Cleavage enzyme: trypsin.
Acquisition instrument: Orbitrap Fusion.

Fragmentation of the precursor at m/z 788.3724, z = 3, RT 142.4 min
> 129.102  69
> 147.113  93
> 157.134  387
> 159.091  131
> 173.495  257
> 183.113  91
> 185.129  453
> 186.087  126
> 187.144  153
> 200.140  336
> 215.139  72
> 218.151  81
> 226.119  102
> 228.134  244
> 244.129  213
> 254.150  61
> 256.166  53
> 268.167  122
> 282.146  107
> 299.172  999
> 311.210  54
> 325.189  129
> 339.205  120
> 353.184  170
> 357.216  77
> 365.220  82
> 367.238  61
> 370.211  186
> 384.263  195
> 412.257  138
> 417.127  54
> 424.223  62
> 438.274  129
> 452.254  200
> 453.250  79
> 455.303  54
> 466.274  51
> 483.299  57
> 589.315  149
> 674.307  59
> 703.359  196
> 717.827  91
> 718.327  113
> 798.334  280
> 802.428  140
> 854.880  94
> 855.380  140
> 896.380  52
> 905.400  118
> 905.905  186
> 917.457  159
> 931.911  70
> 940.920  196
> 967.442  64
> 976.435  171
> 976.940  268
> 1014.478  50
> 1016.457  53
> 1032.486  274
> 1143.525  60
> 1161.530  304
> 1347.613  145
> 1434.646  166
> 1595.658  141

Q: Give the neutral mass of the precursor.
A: Subtract 1.00728 from the m/z and multiply the result by 3: 2362.095 Da.

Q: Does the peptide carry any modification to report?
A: Yes, it bears carboxymethylation on C9.

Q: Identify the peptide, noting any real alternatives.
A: LANLAATIC(+58.01)SWEDDVNHSFAK - 0.99

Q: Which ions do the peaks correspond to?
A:
m/z 147.113: y1+
m/z 218.151: y2+
m/z 365.220: y3+
m/z 183.113: y3++
m/z 452.254: y4+
m/z 589.315: y5+
m/z 703.359: y6+
m/z 802.428: y7+
m/z 917.457: y8+
m/z 1032.486: y9+
m/z 1161.530: y10+
m/z 1347.613: y11+
m/z 674.307: y11++
m/z 1434.646: y12+
m/z 717.827: y12++
m/z 1595.658: y13+
m/z 798.334: y13++
m/z 854.880: y14++
m/z 905.400: y15++
m/z 940.920: y16++
m/z 976.435: y17++
m/z 185.129: b2+
m/z 299.172: b3+
m/z 412.257: b4+
m/z 483.299: b5+
m/z 129.102: y1-H2O+
m/z 200.140: y2-H2O+
m/z 1014.478: y9-H2O+
m/z 1143.525: y10-H2O+
m/z 896.380: y15-H2O++
m/z 931.911: y16-H2O++
m/z 967.442: y17-H2O++
m/z 282.146: b3-NH3+
m/z 466.274: b5-NH3+
m/z 157.134: a2+
m/z 384.263: a4+
m/z 455.303: a5+
m/z 186.087: int. AN
m/z 187.144: int. TI-CO
m/z 215.139: int. TI
m/z 226.119: int. AAT-H2O
m/z 228.134: int. NL
m/z 244.129: int. AAT
m/z 256.166: int. LAA
m/z 357.216: int. LAAT
m/z 370.211: int. ANLA
m/z 159.091: imm W
m/z 718.327: y12++ iso1
m/z 855.380: y14++ iso1
m/z 905.905: y15++ iso1
m/z 976.940: y17++ iso1

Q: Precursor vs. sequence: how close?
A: The mass error is +2.3 ppm, as the calculated m/z is 788.3706.

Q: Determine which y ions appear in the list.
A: y1, y2, y3, y4, y5, y6, y7, y8, y9, y10, y11, y12, y13, y14, y15, y16 and y17.